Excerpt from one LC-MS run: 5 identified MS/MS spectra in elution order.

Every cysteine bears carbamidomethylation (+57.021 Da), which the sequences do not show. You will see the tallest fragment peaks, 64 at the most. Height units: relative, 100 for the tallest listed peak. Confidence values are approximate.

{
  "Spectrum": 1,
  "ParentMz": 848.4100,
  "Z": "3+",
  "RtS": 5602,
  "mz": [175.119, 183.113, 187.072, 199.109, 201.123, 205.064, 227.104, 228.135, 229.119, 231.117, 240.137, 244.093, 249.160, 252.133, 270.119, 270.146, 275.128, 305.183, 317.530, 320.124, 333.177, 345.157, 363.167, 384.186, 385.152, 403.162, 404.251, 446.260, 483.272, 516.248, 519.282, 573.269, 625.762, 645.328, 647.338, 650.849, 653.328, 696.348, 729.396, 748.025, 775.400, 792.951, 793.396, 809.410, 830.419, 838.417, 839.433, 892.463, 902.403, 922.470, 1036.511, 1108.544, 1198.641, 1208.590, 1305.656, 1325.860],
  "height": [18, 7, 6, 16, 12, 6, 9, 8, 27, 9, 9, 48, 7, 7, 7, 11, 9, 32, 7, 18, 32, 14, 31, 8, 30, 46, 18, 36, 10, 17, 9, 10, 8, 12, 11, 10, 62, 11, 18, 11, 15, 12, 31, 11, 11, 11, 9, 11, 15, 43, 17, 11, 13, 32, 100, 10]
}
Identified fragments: {"int. APT-H2O": 252.13, "int. APT": 270.15, "y3": 305.18, "y4": 404.25, "y5": 519.28, "y6": 647.34, "y12²⁺": 653.33, "y7": 775.40, "y8": 922.47, "y9": 1036.51, "y11": 1208.59, "y12": 1305.66}
Shortlist:
- [Acetyl]-DHDAVLRFNGAPTANFQQDVGTK 0.90
Matched intensity: 35%
Cleavages seen: 9 of 22
Protein match: Beta-galactoside alpha-2,6-sialyltransferase 1 (ST6GAL1, P15907)
Species: Homo sapiens
Order taken from the database: D1-A11, T13-A14, G21-K23

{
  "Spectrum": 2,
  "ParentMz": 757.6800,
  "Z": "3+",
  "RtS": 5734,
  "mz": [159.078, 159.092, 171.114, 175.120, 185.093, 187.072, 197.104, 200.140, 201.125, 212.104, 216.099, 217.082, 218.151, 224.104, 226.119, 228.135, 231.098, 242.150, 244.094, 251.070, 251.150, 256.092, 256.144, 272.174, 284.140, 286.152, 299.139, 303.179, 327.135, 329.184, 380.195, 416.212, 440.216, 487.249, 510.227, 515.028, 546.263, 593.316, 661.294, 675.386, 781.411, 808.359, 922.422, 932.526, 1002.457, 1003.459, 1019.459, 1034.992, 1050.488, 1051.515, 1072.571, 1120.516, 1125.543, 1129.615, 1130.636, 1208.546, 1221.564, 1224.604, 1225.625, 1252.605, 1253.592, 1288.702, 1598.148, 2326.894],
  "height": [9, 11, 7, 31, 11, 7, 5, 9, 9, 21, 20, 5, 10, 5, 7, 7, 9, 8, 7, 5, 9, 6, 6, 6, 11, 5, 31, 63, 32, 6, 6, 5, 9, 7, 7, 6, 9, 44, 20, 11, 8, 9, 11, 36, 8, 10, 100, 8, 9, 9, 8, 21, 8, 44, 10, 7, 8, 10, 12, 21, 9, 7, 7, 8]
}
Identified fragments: {"imm(W)": 159.09, "y1": 175.12, "y2-NH3": 286.15, "y2": 303.18, "int. PGPQ": 380.20, "y8²⁺": 510.23, "y4": 546.26, "y5": 661.29, "y6": 808.36, "y8": 1019.46, "b9": 1050.49, "y9": 1120.52, "y10": 1221.56, "a11": 1224.60, "b11": 1252.61}
Shortlist:
- RPGPQPWCATTPNFDQDQR 0.90
Matched intensity: 37%
Cleavages seen: 8 of 18
Protein match: Coagulation factor XII (F12, P00748)
Species: Homo sapiens
Order taken from the database: R1-A9, P12-N13, Q16-D17

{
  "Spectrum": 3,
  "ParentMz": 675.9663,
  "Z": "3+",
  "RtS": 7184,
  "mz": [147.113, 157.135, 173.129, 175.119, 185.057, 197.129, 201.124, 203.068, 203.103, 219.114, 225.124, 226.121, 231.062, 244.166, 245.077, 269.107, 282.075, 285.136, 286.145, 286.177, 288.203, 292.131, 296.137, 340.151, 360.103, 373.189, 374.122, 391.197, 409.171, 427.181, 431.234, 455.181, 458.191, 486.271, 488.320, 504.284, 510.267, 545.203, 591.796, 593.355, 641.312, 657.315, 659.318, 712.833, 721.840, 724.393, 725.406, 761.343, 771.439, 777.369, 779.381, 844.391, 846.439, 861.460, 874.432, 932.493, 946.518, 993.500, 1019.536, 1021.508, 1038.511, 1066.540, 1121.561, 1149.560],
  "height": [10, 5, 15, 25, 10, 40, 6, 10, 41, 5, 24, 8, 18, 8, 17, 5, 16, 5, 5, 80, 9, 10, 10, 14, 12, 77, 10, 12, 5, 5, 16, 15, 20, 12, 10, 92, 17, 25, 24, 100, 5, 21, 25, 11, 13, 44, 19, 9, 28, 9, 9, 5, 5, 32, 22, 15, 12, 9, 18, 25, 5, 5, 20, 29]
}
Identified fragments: {"y1": 175.12, "a2": 197.13, "b2": 225.12, "y2": 288.20, "int. SAH": 296.14, "b3": 340.15, "int. DDE": 360.10, "int. DEE": 374.12, "int. SAHM": 427.18, "y7²⁺": 431.23, "b4": 455.18, "y9²⁺": 510.27, "y10²⁺": 591.80, "y5": 593.36, "y11²⁺": 657.32, "y12-H2O²⁺": 712.83, "y12²⁺": 721.84, "y6": 724.39, "y7": 861.46, "y8": 932.49, "y9": 1019.54}
Shortlist:
- [Gln->pyro-Glu]-QLDDEEMYSAHMPAHLR 0.99
Matched intensity: 38%
Cleavages seen: 13 of 16
Protein match: Marginal zone B- and B1-cell-specific protein (MZB1, Q8WU39)
Species: Homo sapiens
Order taken from the database: Q1-L2, P13-H15

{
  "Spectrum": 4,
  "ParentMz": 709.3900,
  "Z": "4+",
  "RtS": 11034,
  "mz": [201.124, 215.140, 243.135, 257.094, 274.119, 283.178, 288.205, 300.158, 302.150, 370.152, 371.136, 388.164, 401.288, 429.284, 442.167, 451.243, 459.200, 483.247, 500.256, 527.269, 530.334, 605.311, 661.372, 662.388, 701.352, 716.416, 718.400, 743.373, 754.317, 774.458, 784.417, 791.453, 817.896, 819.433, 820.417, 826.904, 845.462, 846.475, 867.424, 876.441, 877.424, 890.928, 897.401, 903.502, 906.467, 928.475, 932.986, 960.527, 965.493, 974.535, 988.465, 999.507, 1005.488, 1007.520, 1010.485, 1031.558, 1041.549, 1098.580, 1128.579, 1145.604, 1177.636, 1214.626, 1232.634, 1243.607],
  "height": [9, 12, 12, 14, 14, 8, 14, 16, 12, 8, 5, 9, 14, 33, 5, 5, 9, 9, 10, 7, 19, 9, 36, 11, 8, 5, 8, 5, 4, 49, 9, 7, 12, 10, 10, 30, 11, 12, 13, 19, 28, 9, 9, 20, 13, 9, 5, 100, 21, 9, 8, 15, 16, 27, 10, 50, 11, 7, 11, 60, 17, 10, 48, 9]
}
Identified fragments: {"int. IT": 215.14, "int. EL": 243.14, "int. WS": 274.12, "y2": 288.21, "int. GEL": 300.16, "int. WSN-H2O": 370.15, "int. WSN": 388.16, "y3": 401.29, "int. WSNA": 459.20, "y4": 530.33, "y5": 661.37, "y12-NH3²⁺": 701.35, "y6": 774.46, "y7": 903.50, "y8": 960.53, "y9": 1031.56, "y10-NH3": 1128.58, "y10": 1145.60, "y11-H2O": 1214.63, "y11": 1232.63}
Shortlist:
- LGLLRQIITDHRWSNAGELMELIR 0.90
Matched intensity: 50%
Cleavages seen: 10 of 23
Protein match: Translation initiation factor eIF2B subunit beta (EIF2B2, P49770)
Species: Homo sapiens
Order taken from the database: L1-W13, I23-R24

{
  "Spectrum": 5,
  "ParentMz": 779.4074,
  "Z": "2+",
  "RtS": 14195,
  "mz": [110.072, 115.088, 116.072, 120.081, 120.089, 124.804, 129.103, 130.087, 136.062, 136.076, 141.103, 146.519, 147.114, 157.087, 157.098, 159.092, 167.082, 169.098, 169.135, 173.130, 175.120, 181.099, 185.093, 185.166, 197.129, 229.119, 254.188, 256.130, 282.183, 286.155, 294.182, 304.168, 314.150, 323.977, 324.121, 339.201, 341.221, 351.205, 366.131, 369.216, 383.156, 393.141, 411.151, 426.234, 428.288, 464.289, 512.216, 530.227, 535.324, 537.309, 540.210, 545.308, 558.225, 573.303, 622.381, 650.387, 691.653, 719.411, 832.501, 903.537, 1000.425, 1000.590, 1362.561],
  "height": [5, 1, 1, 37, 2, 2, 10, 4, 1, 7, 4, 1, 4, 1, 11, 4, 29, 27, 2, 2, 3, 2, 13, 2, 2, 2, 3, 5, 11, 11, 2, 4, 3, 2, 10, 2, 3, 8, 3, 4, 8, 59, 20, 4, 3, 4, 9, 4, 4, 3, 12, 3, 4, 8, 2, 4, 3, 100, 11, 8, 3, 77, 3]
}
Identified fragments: {"imm(F)": 120.08, "y1-H2O": 129.10, "y1-NH3": 130.09, "int. PA-CO": 141.10, "y1": 147.11, "int. PS-CO": 157.10, "int. PS-H2O": 167.08, "int. PA": 169.10, "int. PS": 185.09, "int. PSA": 256.13, "int. PAI": 282.18, "y2": 294.18, "b3": 324.12, "y3": 351.21, "int. AIPS": 369.22, "a4": 383.16, "b4-H2O": 393.14, "b4": 411.15, "int. PSALG": 426.23, "y4": 464.29, "a5": 530.23, "y5": 535.32, "int. PAIPSA": 537.31, "b5-H2O": 540.21, "b5": 558.23, "int. PSALGF": 573.30, "y7": 719.41, "y8": 832.50, "y9": 903.54, "y10": 1000.59}
Shortlist:
- [Gln->pyro-Glu]-QDPSFPAIPSALGFK 0.99
Matched intensity: 84%
Cleavages seen: 11 of 14
Protein match: Calpain-2 catalytic subunit (CAPN2, P17655)
Species: Homo sapiens
Order taken from the database: Q1-P3, P9-S10

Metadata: Sample: Homo sapiens. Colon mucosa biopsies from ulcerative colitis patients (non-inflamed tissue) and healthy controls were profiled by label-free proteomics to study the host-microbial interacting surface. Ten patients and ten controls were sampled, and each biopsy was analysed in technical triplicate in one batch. Recorded for this sample: material: colon mucosa biopsy (sigmoid); clinical group: ulcerative colitis (non-inflamed tissue); method: nanoLC C18, Q Exactive Plus, positive DDA, label-free. Fragmentation mode: HCD.